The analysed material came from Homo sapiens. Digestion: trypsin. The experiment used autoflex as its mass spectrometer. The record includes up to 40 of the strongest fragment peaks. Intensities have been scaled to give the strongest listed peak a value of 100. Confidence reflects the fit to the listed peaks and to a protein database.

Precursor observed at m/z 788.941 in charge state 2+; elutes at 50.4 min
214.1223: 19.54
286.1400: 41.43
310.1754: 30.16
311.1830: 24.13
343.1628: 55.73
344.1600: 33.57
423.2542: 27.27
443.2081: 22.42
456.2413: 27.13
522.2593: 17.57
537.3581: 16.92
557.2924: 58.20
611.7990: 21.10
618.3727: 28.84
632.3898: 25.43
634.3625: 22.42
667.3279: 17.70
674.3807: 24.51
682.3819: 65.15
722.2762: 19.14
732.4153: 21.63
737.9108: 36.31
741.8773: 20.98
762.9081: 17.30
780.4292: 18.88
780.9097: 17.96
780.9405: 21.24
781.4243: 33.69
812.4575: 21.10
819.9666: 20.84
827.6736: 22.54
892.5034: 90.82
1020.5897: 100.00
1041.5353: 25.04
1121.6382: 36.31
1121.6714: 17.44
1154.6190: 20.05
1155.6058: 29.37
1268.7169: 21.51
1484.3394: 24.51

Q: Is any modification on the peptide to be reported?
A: No reportable modification.

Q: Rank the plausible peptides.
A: NVELTKPMQILYK
Confidence: confident

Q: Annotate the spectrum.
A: {"214.1223": "b2", "310.1754": "y2", "343.1628": "b3", "423.2542": "y3", "456.2413": "b4", "557.2924": "b5", "634.3625": "b11++", "682.3819": "y11++", "780.4292": "precursor-NH3++", "892.5034": "y7", "1020.5897": "y8", "1041.5353": "b9", "1121.6382": "y9", "1154.6190": "b10"}

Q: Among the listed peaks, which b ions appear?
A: b2, b3, b4, b5, b9, b10 and b11.